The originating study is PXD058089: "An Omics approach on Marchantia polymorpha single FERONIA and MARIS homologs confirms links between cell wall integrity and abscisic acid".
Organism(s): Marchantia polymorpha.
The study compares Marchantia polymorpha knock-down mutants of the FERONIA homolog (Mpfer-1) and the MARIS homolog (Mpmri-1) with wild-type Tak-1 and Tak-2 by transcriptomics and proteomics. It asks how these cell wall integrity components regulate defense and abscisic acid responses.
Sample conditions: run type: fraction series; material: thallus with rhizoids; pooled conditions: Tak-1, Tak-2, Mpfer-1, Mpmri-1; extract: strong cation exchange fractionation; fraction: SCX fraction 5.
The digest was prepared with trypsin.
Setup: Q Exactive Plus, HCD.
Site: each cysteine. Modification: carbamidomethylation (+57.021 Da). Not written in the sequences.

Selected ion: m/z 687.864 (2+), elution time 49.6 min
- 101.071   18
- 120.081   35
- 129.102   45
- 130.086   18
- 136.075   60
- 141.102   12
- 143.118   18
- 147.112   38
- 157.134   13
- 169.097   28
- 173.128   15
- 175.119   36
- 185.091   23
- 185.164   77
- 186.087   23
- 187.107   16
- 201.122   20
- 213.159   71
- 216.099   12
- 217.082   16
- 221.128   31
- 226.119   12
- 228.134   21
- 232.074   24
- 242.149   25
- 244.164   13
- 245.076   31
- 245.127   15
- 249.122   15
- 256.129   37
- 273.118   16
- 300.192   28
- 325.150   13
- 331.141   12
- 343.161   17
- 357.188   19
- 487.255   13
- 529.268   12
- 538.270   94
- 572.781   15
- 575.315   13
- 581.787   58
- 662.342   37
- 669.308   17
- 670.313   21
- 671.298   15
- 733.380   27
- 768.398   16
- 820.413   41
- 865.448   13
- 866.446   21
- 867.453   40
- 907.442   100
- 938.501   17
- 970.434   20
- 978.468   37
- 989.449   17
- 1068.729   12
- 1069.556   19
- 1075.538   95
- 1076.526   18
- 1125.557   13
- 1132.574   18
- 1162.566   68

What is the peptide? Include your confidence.
IVSPASSASASLER
Chance of being right: 0.99

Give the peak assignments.
175.119 [y1], 575.315 [y5], 662.342 [y6], 733.380 [y7], 820.413 [y8], 907.442 [y9], 978.468 [y10], 1075.538 [y11], 538.270 [y11++], 1162.566 [y12], 581.787 [y12++], 213.159 [b2], 300.192 [b3], 487.255 [y4-NH3], 529.268 [y11-H2O++], 572.781 [y12-H2O++], 185.164 [a2], 141.102 [int. PA-CO], 169.097 [int. PA], 173.128 [int. SL-CO], 185.091 [int. SP], 187.107 [int. VS], 201.122 [int. SL], 256.129 [int. SPA], 343.161 [int. SPAS]

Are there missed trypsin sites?
Missed cleavages: none.

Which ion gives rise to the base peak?
That's y9 at m/z 907.442, in other words the last 9 residues (SSASASLER), charge 1+.

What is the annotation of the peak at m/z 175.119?
What appears at m/z 175.119 is y1, namely the last residue (R), charge 1+.

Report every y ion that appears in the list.
y1, y5, y6, y7, y8, y9, y10, y11 and y12.